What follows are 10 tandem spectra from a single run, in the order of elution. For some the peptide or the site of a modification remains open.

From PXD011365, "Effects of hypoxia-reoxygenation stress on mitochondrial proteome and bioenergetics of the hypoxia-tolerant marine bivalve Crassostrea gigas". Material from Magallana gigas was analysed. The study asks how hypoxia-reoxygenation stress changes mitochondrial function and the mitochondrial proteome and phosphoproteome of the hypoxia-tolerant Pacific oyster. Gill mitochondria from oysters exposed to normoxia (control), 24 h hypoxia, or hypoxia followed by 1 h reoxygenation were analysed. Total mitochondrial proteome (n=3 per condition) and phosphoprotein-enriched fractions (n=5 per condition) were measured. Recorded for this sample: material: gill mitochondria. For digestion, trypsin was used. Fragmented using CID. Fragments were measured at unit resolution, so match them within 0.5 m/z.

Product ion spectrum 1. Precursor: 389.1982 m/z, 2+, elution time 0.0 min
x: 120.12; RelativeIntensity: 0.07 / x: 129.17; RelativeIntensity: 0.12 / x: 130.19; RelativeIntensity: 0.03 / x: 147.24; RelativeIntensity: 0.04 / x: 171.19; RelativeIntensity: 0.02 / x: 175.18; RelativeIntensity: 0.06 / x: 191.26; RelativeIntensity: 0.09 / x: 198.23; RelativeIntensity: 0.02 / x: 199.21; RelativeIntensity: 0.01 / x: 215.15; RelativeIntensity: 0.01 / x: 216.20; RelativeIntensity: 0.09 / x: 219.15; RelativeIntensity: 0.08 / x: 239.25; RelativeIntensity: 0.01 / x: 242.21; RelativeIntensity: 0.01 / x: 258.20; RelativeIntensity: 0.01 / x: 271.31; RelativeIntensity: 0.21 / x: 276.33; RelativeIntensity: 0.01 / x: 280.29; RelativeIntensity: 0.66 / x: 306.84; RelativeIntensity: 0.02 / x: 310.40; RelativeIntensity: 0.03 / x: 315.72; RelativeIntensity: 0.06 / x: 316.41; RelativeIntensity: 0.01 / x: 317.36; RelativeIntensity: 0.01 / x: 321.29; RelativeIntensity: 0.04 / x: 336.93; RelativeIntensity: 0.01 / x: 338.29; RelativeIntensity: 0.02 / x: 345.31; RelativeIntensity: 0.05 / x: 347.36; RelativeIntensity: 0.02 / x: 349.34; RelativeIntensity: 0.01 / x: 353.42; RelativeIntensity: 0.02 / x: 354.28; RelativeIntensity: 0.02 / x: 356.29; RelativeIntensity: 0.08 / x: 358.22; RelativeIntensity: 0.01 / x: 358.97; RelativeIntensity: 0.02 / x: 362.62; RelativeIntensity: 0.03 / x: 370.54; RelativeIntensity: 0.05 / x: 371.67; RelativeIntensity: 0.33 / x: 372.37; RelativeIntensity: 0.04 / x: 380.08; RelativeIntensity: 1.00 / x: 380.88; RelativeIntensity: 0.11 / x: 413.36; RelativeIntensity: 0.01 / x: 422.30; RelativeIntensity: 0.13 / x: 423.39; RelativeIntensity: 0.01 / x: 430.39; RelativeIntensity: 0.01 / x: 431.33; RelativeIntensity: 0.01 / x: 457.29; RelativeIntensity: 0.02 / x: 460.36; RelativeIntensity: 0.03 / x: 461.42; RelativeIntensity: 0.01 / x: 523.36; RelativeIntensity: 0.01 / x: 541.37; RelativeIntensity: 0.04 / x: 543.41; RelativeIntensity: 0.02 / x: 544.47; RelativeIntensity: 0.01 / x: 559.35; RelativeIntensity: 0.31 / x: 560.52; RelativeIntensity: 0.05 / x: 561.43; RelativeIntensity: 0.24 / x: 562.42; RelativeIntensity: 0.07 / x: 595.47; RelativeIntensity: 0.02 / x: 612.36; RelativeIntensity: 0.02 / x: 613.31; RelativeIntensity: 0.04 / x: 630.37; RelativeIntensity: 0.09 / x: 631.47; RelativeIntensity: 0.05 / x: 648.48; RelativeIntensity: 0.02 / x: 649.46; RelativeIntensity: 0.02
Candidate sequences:
- FAHTSSK (0.90)
Chemical formula: C34H52N10O11
Assignments: {"147.24": "y1", "321.29": "y3", "422.30": "y4", "559.35": "y5", "280.29": "y5++", "630.37": "y6", "315.72": "y6++", "219.15": "b2", "356.29": "b3", "129.17": "y1-H2O", "216.20": "y2-H2O", "541.37": "y5-H2O", "271.31": "y5-H2O++", "191.26": "a2", "380.08": "precursor-H2O++", "423.39": "y4 13C", "560.52": "y5 13C"}

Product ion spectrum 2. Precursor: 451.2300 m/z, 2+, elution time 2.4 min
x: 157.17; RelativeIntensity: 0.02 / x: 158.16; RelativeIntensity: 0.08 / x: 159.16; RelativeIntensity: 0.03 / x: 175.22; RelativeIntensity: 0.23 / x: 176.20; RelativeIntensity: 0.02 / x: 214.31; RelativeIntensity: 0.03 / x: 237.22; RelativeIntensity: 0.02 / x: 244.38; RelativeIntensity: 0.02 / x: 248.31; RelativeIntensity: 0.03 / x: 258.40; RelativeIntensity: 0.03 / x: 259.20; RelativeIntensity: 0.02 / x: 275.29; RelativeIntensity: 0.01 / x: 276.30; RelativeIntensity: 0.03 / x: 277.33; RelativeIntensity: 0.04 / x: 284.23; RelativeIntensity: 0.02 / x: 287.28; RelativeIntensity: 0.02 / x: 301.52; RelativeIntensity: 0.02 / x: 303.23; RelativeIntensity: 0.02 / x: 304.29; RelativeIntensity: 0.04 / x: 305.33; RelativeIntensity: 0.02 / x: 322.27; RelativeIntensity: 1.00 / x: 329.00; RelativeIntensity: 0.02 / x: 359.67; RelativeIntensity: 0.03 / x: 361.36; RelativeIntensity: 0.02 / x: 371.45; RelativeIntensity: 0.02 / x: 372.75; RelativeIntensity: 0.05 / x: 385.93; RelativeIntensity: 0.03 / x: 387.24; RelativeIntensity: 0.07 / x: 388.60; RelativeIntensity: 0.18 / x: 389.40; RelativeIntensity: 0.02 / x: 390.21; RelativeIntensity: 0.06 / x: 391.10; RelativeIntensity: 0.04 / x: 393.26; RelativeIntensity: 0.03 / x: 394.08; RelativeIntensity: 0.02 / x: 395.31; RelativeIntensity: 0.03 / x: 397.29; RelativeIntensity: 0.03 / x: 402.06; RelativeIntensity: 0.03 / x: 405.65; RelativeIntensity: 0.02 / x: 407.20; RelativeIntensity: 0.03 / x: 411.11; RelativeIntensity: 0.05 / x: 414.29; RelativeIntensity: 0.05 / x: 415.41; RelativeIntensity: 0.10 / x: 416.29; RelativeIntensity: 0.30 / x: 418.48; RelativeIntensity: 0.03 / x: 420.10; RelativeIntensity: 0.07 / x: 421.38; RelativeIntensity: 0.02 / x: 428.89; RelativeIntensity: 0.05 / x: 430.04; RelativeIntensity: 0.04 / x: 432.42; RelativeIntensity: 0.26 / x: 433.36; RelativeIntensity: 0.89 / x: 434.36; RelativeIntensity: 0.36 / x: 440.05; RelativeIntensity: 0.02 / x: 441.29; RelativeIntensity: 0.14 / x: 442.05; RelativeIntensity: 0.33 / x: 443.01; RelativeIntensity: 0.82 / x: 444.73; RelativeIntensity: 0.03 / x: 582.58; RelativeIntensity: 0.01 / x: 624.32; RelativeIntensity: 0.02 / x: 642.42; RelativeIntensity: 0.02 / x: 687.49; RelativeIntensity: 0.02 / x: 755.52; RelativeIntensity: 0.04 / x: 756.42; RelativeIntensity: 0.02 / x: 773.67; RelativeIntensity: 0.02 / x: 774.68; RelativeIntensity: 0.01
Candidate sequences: no reliable match

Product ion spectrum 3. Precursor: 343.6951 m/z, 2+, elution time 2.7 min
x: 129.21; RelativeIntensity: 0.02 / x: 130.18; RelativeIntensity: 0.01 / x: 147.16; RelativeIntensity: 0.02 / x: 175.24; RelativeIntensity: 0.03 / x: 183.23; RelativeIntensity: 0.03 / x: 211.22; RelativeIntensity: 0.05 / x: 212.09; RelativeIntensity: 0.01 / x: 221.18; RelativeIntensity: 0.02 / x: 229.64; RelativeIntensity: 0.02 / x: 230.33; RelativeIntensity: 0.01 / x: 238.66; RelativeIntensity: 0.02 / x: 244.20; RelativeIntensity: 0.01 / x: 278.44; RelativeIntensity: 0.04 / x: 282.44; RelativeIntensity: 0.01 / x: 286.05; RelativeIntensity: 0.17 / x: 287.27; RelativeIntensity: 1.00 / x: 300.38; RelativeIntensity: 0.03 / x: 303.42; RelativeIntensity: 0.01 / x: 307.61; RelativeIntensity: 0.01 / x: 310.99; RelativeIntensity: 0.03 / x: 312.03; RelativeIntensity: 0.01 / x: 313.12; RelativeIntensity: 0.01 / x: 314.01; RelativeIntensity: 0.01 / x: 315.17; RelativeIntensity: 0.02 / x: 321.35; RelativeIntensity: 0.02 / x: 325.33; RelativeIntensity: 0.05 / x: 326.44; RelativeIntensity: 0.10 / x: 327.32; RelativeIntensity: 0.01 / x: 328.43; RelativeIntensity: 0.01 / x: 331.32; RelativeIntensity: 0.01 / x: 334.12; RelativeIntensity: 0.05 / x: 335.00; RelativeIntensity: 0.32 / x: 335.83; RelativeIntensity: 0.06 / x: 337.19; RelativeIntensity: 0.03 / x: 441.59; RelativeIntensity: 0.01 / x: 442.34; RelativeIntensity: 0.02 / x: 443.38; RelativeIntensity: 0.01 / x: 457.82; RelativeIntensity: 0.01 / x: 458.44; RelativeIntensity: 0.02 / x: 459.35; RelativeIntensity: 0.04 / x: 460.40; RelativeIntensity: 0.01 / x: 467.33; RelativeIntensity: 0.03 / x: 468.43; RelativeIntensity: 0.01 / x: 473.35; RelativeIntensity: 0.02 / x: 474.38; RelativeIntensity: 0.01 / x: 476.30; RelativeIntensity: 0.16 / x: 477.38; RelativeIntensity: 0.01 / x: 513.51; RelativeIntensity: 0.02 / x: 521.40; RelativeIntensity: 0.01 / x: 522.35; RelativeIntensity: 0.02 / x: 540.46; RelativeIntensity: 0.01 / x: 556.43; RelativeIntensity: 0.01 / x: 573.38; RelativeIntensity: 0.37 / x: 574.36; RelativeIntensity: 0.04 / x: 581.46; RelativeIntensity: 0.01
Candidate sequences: no reliable match

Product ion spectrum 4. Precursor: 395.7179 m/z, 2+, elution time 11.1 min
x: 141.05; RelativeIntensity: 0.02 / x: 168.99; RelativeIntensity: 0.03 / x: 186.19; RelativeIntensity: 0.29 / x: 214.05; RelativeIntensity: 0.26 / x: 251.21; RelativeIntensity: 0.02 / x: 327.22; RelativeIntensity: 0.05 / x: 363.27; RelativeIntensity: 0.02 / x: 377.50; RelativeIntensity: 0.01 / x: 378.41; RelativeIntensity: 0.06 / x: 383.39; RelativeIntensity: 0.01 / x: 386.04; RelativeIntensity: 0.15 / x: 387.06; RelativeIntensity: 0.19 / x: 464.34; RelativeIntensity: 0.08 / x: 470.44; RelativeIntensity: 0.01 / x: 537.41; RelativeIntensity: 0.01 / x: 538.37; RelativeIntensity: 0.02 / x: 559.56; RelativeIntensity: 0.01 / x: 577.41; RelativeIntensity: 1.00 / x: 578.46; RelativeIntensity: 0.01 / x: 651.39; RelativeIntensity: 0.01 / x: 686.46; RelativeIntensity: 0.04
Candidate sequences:
- NVLTSEK (0.70)
Assignments: {"363.27": "y3", "464.34": "y4", "577.41": "y5", "214.05": "b2", "327.22": "b3", "186.19": "a2", "387.06": "precursor-H2O++", "578.46": "y5 13C"}

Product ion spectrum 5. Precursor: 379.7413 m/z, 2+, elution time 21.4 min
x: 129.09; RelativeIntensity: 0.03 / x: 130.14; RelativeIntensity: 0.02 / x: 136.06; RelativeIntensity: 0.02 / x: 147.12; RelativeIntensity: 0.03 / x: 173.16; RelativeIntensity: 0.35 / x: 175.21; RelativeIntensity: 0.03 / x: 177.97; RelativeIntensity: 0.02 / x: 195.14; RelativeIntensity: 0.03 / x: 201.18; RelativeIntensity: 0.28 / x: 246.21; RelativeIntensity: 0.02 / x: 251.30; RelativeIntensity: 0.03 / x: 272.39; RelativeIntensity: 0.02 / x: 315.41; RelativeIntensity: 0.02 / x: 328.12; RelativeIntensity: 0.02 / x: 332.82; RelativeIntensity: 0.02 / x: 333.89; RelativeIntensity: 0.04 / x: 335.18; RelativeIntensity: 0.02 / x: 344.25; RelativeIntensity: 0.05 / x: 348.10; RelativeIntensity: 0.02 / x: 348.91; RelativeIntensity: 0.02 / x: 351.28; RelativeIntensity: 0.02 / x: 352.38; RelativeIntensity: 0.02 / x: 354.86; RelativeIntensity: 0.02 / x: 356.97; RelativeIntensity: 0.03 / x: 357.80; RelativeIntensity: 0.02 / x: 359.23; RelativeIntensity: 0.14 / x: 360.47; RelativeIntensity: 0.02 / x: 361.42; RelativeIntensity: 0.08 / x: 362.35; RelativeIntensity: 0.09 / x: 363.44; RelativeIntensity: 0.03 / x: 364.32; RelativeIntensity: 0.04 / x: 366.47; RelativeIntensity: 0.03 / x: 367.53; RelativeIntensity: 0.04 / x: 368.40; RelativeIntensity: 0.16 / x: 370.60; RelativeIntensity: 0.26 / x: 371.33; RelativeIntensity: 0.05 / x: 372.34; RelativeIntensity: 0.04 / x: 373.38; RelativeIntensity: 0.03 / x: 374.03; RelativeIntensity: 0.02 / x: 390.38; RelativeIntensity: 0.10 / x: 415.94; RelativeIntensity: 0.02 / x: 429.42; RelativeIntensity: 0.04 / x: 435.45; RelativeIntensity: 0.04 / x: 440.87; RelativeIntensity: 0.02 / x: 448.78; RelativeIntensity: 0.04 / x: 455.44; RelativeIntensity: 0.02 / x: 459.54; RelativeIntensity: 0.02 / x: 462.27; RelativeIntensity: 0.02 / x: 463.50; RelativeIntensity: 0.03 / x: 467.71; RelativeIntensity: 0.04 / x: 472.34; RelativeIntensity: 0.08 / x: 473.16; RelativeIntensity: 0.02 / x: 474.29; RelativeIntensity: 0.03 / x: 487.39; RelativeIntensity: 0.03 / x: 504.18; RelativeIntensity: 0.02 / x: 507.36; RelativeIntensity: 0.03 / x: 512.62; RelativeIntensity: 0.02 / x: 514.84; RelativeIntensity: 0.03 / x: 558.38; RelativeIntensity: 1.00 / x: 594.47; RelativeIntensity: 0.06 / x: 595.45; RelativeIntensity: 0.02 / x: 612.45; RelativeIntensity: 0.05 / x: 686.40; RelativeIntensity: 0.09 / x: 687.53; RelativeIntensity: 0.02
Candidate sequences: no peptide assigned

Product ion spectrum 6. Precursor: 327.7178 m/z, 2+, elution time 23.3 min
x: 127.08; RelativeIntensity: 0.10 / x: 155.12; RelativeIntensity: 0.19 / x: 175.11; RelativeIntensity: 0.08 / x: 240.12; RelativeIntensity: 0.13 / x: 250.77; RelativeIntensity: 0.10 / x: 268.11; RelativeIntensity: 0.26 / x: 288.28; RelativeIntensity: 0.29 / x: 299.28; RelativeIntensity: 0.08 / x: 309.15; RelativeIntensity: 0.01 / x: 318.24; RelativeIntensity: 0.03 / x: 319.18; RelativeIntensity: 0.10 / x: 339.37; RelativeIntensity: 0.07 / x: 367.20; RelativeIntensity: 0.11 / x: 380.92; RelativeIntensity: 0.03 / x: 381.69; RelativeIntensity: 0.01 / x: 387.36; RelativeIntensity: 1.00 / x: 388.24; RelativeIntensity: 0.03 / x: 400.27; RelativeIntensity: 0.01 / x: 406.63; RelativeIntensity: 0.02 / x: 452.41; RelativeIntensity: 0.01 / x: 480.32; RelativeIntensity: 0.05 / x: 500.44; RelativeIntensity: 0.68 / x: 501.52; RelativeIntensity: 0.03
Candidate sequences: none found

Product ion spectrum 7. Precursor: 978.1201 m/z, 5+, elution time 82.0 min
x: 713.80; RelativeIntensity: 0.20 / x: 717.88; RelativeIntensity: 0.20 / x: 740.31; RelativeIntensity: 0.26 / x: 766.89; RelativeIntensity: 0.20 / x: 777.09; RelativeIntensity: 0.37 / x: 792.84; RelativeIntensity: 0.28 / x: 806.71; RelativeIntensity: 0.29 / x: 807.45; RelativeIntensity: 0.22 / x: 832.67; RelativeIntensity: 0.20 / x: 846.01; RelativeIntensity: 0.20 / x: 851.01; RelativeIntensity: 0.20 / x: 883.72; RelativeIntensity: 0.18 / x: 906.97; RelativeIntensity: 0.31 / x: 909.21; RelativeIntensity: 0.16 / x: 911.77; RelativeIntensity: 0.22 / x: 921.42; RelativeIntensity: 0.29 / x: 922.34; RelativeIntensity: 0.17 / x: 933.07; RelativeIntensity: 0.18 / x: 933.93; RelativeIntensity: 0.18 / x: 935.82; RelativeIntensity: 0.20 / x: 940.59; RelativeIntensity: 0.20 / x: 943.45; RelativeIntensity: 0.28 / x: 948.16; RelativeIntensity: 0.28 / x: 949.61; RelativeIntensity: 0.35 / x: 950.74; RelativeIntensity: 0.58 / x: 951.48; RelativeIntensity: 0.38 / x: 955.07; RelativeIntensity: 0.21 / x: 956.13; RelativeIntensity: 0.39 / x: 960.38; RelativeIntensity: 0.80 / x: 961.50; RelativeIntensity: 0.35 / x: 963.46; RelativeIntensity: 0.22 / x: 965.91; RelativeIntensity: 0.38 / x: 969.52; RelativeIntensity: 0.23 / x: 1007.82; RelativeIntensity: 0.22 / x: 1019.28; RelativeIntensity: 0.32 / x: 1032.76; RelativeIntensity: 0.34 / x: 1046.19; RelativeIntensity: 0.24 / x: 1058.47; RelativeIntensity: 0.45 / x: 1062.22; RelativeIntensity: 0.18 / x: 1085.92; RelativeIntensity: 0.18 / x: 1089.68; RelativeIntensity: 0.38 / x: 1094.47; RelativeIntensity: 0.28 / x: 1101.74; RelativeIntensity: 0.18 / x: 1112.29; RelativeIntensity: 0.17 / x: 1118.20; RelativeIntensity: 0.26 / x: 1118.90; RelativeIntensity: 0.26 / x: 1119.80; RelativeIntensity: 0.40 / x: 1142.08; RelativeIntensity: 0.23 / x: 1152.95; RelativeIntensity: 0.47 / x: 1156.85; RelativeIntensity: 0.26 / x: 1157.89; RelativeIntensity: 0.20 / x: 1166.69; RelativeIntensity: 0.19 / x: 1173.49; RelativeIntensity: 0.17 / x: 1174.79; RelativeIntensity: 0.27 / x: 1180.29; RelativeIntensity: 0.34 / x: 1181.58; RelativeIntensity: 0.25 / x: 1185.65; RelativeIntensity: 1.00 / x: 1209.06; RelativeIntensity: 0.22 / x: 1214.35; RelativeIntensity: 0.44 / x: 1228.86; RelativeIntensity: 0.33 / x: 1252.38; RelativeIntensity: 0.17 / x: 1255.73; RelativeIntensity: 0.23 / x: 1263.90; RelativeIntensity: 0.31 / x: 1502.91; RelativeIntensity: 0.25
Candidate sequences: no reliable match

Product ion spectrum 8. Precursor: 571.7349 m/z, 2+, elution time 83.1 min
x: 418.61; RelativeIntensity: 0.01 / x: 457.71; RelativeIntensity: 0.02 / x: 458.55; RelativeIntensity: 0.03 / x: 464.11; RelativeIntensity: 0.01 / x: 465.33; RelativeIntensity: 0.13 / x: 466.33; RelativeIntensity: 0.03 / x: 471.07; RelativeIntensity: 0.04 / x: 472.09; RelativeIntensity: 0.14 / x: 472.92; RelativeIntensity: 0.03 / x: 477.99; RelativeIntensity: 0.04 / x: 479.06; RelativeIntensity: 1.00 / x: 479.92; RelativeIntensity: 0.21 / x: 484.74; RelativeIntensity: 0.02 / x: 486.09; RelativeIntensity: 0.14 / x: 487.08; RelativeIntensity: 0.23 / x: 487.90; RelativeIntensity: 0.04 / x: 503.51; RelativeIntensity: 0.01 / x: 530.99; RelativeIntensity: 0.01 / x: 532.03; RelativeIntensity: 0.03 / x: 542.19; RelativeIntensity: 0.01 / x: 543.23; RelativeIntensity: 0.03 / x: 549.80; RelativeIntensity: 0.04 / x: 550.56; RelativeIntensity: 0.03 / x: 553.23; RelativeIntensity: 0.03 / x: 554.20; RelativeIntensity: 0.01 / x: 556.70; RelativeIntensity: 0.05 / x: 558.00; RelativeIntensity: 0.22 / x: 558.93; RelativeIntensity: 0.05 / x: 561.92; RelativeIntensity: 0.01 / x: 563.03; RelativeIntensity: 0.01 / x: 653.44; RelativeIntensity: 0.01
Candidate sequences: no confident match

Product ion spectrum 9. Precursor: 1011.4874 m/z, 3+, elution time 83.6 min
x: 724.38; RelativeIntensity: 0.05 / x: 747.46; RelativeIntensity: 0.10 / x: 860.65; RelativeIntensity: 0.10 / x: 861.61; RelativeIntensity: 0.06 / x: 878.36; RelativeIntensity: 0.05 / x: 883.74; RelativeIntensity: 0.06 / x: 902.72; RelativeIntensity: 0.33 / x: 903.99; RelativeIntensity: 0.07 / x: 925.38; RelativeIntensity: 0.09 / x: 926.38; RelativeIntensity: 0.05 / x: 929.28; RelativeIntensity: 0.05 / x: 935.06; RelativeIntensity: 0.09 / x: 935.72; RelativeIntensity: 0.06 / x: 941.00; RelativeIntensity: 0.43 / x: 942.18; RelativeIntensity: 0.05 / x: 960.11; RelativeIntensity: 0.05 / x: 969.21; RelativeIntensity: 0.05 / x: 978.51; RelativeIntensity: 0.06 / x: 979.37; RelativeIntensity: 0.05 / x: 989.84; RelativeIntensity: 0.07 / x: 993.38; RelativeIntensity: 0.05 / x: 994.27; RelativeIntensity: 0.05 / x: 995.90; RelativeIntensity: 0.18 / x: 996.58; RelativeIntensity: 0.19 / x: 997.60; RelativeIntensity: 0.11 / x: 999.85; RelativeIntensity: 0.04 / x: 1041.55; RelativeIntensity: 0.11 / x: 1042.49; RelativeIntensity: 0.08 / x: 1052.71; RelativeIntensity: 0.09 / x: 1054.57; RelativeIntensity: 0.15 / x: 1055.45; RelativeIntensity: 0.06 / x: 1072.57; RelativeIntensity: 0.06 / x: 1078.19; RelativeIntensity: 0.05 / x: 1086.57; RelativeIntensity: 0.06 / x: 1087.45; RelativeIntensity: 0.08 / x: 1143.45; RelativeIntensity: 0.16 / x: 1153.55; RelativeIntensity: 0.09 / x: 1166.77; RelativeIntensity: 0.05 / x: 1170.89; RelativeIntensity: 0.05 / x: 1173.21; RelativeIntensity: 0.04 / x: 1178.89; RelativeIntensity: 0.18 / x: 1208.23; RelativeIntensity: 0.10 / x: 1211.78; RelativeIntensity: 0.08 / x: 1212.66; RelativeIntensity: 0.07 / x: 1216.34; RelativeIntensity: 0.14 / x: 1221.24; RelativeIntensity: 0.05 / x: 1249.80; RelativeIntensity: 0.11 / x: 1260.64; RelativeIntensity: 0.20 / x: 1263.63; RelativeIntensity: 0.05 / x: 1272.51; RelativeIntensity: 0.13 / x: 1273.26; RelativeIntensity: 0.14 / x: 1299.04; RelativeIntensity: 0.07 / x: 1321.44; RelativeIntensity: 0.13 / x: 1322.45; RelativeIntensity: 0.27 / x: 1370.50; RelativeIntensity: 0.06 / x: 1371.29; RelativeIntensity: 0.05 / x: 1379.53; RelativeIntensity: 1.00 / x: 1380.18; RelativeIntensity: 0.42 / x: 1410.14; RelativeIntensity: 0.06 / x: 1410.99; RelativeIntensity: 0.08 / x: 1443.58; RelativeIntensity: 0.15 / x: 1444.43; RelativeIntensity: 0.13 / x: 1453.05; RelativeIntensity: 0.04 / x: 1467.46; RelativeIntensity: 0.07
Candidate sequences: not identified

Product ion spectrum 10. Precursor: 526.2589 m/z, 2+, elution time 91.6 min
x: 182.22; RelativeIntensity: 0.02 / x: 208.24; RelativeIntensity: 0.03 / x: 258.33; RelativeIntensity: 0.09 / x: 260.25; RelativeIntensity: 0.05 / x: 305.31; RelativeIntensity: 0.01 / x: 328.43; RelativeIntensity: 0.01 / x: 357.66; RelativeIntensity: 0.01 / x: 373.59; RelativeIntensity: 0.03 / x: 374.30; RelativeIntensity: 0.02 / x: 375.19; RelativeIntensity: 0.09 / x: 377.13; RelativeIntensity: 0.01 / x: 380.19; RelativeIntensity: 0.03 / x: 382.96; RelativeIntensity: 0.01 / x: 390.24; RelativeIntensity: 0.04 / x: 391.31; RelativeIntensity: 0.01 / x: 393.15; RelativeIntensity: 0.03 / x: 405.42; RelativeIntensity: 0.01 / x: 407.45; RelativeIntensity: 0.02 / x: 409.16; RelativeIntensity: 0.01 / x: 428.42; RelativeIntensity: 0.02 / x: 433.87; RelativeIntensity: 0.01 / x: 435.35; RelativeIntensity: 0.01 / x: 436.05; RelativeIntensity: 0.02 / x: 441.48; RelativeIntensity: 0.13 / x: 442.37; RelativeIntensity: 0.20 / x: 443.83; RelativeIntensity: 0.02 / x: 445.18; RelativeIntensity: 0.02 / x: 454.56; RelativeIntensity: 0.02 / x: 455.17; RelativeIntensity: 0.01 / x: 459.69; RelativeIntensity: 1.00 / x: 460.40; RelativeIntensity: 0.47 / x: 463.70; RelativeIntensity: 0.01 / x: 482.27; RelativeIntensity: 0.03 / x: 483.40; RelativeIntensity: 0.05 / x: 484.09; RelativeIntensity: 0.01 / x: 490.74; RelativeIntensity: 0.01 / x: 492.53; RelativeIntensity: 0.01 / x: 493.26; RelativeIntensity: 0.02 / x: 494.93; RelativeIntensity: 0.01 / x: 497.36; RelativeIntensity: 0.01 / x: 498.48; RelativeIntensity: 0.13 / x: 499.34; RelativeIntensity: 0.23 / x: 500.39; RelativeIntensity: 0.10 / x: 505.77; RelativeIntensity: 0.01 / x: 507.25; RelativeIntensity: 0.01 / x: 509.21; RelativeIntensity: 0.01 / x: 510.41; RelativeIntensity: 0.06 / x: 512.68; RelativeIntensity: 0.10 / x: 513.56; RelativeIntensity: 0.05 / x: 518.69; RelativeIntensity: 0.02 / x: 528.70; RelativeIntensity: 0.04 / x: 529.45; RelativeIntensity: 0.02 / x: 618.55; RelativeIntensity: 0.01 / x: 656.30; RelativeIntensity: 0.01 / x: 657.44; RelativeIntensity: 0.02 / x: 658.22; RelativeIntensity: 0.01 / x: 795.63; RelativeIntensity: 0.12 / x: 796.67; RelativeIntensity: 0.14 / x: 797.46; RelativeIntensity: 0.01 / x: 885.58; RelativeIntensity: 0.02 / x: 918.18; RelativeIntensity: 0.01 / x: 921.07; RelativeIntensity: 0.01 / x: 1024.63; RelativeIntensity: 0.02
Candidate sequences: no peptide assigned